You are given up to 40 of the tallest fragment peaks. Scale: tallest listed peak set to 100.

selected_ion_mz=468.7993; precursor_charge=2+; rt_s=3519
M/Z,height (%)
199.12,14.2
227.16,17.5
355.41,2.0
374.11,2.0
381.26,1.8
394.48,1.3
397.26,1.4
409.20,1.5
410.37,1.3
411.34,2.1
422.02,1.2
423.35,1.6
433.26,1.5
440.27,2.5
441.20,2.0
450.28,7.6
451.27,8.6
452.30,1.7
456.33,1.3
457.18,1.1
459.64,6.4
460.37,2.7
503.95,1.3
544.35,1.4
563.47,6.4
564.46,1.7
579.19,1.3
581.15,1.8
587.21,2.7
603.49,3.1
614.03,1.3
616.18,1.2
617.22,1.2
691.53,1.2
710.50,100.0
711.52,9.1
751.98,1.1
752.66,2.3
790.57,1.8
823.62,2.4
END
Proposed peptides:
- IIFFVAVK (prob. 0.99)
PTMs: none
Elemental formula: C49H77N9O9
Cleavages seen: 3 of 7
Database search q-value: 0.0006
Fragment assignments:
- 563.47: y5
- 710.50: y6
- 823.62: y7
- 227.16: b2
- 603.49: b5-NH3
- 199.12: a2
- 564.46: y5 iso1
- 711.52: y6 iso1

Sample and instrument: Experimental condition: run type: fraction series; organism: Methanosaeta and Candidatus Velamenicoccus archaeovorus (enrichment culture); material: cells; medium: methanogenic medium with limonene as carbon source; fraction: gel slice 10. The protein sample was treated with trypsin for digestion. Fragmentation by CID; spectra measured on LTQ Orbitrap Velos. Low-resolution MS/MS; allow 0.5 m/z on fragment masses.